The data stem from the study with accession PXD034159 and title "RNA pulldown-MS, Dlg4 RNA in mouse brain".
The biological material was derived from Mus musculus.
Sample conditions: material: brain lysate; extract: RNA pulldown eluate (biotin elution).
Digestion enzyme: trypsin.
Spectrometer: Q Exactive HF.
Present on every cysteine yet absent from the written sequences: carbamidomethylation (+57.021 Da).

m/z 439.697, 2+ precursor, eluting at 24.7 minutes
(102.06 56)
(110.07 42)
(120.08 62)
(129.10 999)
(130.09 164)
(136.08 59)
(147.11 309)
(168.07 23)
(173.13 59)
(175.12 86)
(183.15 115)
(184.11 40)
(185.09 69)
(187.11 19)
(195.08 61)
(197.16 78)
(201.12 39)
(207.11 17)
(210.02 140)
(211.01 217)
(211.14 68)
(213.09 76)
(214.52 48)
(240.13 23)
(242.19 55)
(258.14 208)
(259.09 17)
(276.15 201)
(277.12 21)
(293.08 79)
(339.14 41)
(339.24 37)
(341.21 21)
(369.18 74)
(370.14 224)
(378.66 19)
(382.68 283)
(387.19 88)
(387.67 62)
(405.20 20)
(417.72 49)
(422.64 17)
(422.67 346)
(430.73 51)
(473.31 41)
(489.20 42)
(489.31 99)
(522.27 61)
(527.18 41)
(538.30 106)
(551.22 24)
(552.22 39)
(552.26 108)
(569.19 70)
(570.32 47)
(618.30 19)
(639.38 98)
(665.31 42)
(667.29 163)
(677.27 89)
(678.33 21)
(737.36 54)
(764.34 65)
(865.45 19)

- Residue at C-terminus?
  K, lysine.

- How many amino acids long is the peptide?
  7 residues long.

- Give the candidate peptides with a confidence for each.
  1) NPDFEEK (secure)

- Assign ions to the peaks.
  imm. E at 102.06; imm. F at 120.08; y1-18 at 129.10; y1-17 at 130.09; y1 at 147.11; a2 at 184.11; b2-17 at 195.08; y2-18 at 258.14; y2 at 276.15; y6^2+ at 382.68; y3-18 at 387.19; y3 at 405.20; internal PDFE at 489.20; y4 at 552.26; y5 at 667.29; y6 at 764.34